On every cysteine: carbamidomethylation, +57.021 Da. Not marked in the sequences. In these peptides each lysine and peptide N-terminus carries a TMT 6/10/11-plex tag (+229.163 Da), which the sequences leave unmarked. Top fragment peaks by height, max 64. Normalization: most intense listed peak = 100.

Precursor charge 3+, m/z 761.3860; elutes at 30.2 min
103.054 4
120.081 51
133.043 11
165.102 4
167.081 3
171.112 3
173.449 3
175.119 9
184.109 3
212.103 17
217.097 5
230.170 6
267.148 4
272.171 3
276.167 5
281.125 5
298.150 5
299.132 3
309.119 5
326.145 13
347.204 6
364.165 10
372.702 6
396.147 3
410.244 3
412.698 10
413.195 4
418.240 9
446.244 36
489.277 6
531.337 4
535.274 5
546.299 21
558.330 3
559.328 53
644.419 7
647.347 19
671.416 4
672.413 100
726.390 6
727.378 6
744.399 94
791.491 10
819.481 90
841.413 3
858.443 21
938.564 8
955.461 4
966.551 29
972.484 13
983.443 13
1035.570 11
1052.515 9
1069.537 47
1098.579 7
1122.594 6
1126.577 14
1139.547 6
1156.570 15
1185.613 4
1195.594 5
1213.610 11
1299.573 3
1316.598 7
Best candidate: TDIIFFCSPNNPTGAAATR, very high
Mods: only the fixed ones
Chemical formula: C97[13C]4H157N26[15N]O31S
Error: -0.1 ppm
Share of listed intensity explained: 88%
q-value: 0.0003
Source protein: LL-diaminopimelate aminotransferase, chloroplastic (DAP, Q93ZN9)
Measured neutral mass: 2281.136 Da
Matched peaks:
103.054 4 unknown
120.081 51 imm F
133.043 11 imm C(cam)
165.102 4 y3-H2O^2+
167.081 3 unknown
171.112 3 unknown
173.449 3 unknown
175.119 9 y1
184.109 3 internal-PN-CO
212.103 17 internal-PN
217.097 5 unknown
230.170 6 cleaved tag
267.148 4 unknown
272.171 3 unknown
276.167 5 y2
281.125 5 internal-SPN-H2O
298.150 5 unknown
299.132 3 internal-SPN
309.119 5 unknown
326.145 13 internal-PNN
347.204 6 y3
364.165 10 unknown
372.702 6 y8^2+
396.147 3 unknown
410.244 3 unknown
412.698 10 unknown
413.195 4 unknown
418.240 9 y4
446.244 36 b2
489.277 6 y5
531.337 4 a3
535.274 5 y11^2+
546.299 21 y6
558.330 3 unknown
559.328 53 b3
644.419 7 a4
647.347 19 y7
671.416 4 unknown
672.413 100 b4
726.390 6 y8-H2O
727.378 6 y8-NH3
744.399 94 y8
791.491 10 a5
819.481 90 b5
841.413 3 y9-NH3
858.443 21 y9
938.564 8 unknown
955.461 4 y10-NH3
966.551 29 b6
972.484 13 y10
983.443 13 unknown
1035.570 11 unknown
1052.515 9 y11-NH3
1069.537 47 y11
1098.579 7 a7
1122.594 6 unknown
1126.577 14 b7
1139.547 6 y12-NH3
1156.570 15 y12
1185.613 4 a8
1195.594 5 b8-H2O
1213.610 11 b8
1299.573 3 y13-NH3
1316.598 7 y13

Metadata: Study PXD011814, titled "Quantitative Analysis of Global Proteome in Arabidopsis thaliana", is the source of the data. The sample under study is from Arabidopsis thaliana. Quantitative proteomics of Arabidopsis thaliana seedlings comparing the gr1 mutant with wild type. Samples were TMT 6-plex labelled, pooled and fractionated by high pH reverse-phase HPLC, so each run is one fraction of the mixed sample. Conditions of this sample: material: seedling. The proteins underwent trypsin digestion. For these measurements the instrument was Q Exactive and fragmentation was done by HCD.